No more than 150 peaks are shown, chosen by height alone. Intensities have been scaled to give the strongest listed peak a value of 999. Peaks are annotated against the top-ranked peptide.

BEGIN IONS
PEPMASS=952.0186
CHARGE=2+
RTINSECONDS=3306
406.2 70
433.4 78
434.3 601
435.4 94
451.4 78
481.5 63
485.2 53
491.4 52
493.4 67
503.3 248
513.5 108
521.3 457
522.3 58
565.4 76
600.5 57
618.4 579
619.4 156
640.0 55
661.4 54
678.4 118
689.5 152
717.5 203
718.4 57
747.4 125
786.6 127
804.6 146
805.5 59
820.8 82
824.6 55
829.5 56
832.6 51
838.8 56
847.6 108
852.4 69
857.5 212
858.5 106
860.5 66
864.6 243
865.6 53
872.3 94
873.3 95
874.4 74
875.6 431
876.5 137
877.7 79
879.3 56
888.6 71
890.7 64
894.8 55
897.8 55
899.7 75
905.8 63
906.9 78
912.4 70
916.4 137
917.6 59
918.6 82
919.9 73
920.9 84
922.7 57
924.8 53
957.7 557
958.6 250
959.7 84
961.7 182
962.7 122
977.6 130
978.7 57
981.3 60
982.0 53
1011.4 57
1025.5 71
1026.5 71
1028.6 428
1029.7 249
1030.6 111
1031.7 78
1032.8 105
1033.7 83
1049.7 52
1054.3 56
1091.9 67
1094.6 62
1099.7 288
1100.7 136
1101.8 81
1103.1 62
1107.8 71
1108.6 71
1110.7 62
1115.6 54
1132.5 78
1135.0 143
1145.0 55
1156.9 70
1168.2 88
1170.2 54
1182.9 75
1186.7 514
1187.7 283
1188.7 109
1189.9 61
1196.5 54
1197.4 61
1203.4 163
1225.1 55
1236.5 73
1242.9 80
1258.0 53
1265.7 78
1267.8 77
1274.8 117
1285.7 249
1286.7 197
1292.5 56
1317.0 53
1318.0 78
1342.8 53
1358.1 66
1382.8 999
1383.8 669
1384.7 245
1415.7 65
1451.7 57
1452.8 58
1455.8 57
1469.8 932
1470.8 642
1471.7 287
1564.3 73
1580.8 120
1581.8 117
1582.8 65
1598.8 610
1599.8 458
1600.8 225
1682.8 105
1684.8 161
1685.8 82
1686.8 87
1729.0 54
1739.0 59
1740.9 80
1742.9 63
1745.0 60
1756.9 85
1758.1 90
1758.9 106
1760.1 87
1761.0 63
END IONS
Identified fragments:
y6	747.4
y7	860.5
y8	957.7
y9	1028.6
y10	1099.7
y11	1186.7
y13	1382.8
y14	1469.8
b1	434.3
b2	521.3
b4	717.5
b5	804.6
b6	875.6
b11	1342.8
b12	1455.8
b14	1729.0
y14-H2O	1451.7
y14-NH3	1452.8
b2-H2O	503.3
b5-H2O	786.6
b6-H2O	857.5
a1	406.2
a2	493.4
a4	689.5
a6	847.6
a7	918.6
y5 or b3	618.4
y12 or b10	1285.7
b1 isotope	435.4
b2 isotope	522.3
b4 isotope	718.4
b5 isotope	805.5
b6-H2O isotope	858.5
b6 isotope	876.5
y8 isotope	958.6
y9 isotope	1029.7
y10 isotope	1100.7
y11 isotope	1187.7
y13 isotope	1383.8
y14 isotope	1470.8
Leading candidate: [iTRAQ8plex]-ESPVSAAPLEGLIC[Carbamidomethyl]R
Probability: 99%
Chemical formula: C75[13C]7H139N22[15N]O26S | Precursor mass error: +2.0 ppm | Backbone bonds with an ion: 11 of 14 | Residues whose order the peaks leave open: P3-V4, E10-G11, I13-C14

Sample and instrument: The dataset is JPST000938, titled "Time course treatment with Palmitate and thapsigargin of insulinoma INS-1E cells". Sample: Rattus rattus. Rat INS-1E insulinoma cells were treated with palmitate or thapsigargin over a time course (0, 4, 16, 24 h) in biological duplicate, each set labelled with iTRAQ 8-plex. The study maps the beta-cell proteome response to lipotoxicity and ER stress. Recorded for this sample: material: INS-1E insulinoma cells; strain: INS-1E. Proteins were proteolysed with trypsin. Spectra from LTQ Orbitrap Velos, fragmentation method CID. Expect fragment mass errors of up to 0.5 m/z.